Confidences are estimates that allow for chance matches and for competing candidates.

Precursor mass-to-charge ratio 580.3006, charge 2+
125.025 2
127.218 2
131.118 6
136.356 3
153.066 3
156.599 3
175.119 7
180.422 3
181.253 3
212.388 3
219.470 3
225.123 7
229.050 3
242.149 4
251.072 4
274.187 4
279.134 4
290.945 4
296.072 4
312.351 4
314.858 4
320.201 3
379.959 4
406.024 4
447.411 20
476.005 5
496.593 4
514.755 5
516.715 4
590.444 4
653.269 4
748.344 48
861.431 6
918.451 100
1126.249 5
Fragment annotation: 175.119 -> y1+, 274.187 -> y2+, 748.344 -> y6+, 861.431 -> y7+, 918.451 -> y8+, 242.149 -> b2+, 514.755 -> y9-H2O++, 225.123 -> b2-NH3+
ID: LQGLSEEEVR (0.99)
Modified residues: none; Precursor error: -1.2 ppm; Backbone bonds with an ion: 5 of 9; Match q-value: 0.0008; Measured neutral mass: 1158.587 Da

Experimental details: The specimen is from Arabidopsis thaliana. The sample: strain: Col-0; extract: anti-YFP co-immunoprecipitate. Peptides were produced with trypsin as the protease. The data come from Q Exactive. The peak lists were processed by MaxQuant, which moves fragments of known charge to their 1+ m/z.